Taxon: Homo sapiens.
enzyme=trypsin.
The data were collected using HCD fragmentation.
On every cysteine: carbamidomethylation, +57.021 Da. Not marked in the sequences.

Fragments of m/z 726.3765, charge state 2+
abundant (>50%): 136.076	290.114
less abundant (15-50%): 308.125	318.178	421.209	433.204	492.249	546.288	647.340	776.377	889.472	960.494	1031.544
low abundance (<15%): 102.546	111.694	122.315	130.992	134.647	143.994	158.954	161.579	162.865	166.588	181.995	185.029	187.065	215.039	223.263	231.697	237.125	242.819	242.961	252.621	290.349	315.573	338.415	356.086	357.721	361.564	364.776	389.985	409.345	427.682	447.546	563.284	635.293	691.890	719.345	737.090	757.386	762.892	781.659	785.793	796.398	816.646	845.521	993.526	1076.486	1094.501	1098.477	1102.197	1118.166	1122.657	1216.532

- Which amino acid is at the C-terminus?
  K, that is, lysine.

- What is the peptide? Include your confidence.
  [Carbamyl]-TYLAALETLDNGK
Reliability: high, 99%
Next best: nothing close

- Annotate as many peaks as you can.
  Y immonium = 136.076 | b2-H2O = 290.114 | b2 = 308.125 | y3 = 318.178 | b3 = 421.209 | y4 = 433.204 | b4 = 492.249 | y5 = 546.288 | b5 = 563.284 | y6 = 647.340 | y7 = 776.377 | y8 = 889.472 | y9 = 960.494 | y10 = 1031.544

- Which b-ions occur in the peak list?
  b2, b3, b4 and b5.

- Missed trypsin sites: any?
  No missed cleavages.

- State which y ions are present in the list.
  y3, y4, y5, y6, y7, y8, y9 and y10.